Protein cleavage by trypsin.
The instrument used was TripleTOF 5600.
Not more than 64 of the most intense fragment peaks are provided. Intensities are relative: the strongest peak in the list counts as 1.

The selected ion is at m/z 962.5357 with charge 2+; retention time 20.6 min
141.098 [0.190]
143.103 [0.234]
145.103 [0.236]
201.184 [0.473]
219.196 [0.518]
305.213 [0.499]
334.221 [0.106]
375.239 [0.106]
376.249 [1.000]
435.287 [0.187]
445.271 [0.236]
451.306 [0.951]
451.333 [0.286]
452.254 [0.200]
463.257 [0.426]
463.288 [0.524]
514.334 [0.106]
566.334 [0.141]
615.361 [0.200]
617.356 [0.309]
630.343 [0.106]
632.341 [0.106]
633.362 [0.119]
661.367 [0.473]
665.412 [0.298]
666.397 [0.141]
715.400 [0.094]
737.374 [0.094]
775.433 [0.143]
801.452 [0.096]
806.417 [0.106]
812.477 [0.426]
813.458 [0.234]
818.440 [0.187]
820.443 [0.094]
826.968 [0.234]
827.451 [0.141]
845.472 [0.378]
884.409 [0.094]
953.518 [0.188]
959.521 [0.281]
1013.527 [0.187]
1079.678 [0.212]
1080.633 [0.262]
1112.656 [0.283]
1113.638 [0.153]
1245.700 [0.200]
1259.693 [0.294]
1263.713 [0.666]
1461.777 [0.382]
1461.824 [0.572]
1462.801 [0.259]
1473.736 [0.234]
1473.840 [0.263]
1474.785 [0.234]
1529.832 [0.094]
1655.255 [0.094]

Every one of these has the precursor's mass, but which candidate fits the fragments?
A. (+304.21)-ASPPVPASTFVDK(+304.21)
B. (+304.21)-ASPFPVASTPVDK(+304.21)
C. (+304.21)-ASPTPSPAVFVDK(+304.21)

C fits best.

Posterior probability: 0.99
Annotated peaks:
* 305.213 = intact tag
* 376.249 = b1
* 435.287 = a2
* 445.271 = b2-H2O
* 463.288 = b2
* 566.334 = y2
* 665.412 = y3
* 812.477 = y4
* 827.451 = b6-H2O
* 845.472 = b6
* 1245.700 = y9-H2O
* 1259.693 = b10
* 1263.713 = y9
* 1461.824 = y11